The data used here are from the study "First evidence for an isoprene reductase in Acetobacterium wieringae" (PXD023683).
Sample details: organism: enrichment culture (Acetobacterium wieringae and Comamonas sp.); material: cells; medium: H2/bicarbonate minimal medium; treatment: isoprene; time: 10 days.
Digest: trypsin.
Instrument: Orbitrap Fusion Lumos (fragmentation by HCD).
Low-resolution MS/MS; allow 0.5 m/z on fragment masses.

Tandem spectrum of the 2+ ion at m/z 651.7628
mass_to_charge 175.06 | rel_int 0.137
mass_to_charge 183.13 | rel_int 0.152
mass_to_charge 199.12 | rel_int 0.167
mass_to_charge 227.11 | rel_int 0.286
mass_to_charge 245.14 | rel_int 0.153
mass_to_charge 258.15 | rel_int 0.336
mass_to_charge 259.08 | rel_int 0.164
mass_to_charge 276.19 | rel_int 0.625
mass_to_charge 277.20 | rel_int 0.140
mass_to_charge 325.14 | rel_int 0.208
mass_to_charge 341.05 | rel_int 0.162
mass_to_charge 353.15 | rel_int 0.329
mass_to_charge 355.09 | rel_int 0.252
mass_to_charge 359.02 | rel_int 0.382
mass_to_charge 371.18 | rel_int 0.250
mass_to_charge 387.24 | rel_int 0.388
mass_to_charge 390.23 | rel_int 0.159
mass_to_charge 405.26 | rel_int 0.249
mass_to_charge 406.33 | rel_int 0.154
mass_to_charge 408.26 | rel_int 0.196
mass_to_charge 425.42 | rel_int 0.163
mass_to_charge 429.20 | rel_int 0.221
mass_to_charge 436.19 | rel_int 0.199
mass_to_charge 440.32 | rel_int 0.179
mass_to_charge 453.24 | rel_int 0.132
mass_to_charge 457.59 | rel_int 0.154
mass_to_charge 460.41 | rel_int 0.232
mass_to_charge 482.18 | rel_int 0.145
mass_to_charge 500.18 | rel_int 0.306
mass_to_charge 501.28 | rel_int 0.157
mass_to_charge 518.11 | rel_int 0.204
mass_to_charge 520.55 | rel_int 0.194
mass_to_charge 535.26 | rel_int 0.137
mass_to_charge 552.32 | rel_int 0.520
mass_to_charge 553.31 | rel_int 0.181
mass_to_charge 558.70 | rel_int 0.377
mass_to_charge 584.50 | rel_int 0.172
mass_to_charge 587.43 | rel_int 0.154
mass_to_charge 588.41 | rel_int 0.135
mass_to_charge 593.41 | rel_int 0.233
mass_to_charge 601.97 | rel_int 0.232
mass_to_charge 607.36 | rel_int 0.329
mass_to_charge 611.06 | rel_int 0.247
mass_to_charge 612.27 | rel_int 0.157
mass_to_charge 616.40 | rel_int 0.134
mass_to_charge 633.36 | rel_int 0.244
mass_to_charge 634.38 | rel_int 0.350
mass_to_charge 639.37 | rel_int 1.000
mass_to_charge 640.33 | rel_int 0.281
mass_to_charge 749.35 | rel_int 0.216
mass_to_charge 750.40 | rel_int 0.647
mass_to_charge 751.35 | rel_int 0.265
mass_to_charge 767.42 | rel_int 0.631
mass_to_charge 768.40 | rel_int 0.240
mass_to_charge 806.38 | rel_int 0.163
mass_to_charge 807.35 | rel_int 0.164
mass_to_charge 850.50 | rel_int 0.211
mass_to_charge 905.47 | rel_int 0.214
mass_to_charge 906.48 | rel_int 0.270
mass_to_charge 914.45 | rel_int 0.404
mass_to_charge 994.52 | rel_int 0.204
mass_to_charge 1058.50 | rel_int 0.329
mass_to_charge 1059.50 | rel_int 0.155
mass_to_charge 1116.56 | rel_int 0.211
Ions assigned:
276.19 y(2) +EK
405.26 y(3) +E
552.32 y(4) +F
639.37 y(5) +S
767.42 y(6) +Q
914.45 y(7) +M[+15.9949]
1058.50 y(9) +GS
587.43 y(10)^2 +D
245.14 b(2) +ED
258.15 y(2)-H2O
387.24 y(3)-H2O
535.26 y(4)-NH3
749.35 y(6)-H2O
750.40 y(6)-NH3
227.11 b(2)-H2O
371.18 b(4)-H2O
518.11 b(5)-H2O
553.31 y(4) iso1
640.33 y(5) iso1
768.40 y(6) iso1
1059.50 y(9) iso1
Putative peptide: EDGSM[+15.9949]QSFEEK
Confidence in the match: 99%
Not ruled out: none close
Modifications: oxidation on M5
Elemental formula: C52H79N13O24S
Error: +2.2 ppm
Intensity explained: 45%
Bond coverage: 8 of 10
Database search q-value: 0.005
Order not fixed by the main ion series: G3-S4, E10-K11